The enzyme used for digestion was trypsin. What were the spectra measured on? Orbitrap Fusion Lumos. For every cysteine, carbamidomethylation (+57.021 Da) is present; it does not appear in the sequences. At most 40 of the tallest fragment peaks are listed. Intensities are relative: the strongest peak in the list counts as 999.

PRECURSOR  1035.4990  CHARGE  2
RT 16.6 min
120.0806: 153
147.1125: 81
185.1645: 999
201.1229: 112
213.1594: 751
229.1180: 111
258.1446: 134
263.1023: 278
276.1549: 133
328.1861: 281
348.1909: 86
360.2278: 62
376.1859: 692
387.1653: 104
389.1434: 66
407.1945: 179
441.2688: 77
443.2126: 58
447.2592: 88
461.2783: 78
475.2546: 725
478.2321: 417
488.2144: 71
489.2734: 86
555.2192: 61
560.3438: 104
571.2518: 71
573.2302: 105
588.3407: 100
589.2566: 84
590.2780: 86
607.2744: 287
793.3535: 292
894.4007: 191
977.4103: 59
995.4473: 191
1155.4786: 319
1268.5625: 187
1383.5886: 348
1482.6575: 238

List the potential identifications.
{"VIFDIVDLCTTWEAMEK": "99%"}

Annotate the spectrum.
a2: 185.1645
b2: 213.1594
b4: 475.2546
internal IFD: 376.1859
y4: 478.2321
y11: 1383.5886
y9: 1155.4786
y6: 793.3535
y5: 607.2744
internal DIV: 328.1861
internal FD: 263.1023
y12: 1482.6575
y8: 995.4473
y7: 894.4007
y10: 1268.5625
y3: 407.1945
F immonium: 120.0806
y2-H2O: 258.1446
y2: 276.1549
internal DI-CO: 201.1229
internal DI: 229.1180
internal WEA: 387.1653
a5: 560.3438
b5: 588.3407
a4: 447.2592
internal IFDI: 489.2734
y1: 147.1125
internal IVDL: 441.2688
internal VDLC: 488.2144
b3: 360.2278
internal DIVD: 443.2126

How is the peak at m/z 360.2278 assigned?
That's b3 at m/z 360.2278, in other words the first 3 residues (VIF), charge 1+.